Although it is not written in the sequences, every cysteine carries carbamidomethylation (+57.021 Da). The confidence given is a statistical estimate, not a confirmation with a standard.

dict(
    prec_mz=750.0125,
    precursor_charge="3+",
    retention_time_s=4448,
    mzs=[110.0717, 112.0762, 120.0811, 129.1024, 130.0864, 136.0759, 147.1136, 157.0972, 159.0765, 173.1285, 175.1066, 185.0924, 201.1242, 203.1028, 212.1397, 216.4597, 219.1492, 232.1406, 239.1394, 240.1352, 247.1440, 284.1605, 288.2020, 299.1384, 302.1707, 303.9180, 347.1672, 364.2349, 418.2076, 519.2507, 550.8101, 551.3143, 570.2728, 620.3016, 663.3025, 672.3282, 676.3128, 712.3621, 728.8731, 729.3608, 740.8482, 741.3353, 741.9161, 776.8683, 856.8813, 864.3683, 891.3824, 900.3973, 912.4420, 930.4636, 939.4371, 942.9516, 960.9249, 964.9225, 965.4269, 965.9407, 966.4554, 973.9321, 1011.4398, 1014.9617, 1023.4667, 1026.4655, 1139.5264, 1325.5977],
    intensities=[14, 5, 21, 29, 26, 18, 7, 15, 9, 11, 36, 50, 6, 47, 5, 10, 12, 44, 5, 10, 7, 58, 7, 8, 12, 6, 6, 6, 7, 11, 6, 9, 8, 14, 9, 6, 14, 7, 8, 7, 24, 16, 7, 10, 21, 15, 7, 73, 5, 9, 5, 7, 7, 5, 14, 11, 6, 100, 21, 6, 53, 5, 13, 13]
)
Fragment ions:
imm(F) 120.0811
internal TV-CO 173.1285
a2 175.1066
b2-H2O 185.0924
internal TV 201.1242
b2 203.1028
internal VF-CO 219.1492
y2 232.1406
internal VF 247.1440
b3-H2O 284.1605
b3 302.1707
y3 347.1672
y4 418.2076
y5 519.2507
y10 2+ 570.2728
y6 620.3016
y12 2+ 663.3025
b13-H2O 2+ 741.3353
y14 2+ 776.8683
y15 2+ 856.8813
y8 864.3683
y16 2+ 900.3973
y17-H2O 2+ 964.9225
y17-NH3 2+ 965.4269
y17 2+ 973.9321
y9 1011.4398
y18-NH3 2+ 1014.9617
y18 2+ 1023.4667
y10 1139.5264
y12 1325.5977
Peptide call: TTVFSCNLGEKFDETTADGR (99%)
Mods: only the fixed ones; Molecular formula: C94H146N26O36S; Matched intensity: 69%; Bonds covered: 14 of 19; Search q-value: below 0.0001; Protein match: Fatty acid-binding protein 5 (Fabp5, Q05816); Protein's organism: Mus musculus; Measured neutral mass: 2247.016 Da; Residues whose order the peaks leave open: N7-L8, G9-E10, D13-E14, G19-R20

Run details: This sample is of Mus musculus origin. Sample details: genotype: wild type; health: healthy. For digestion, trypsin was used. Instrument = Q Exactive HF-X; fragmentation = HCD.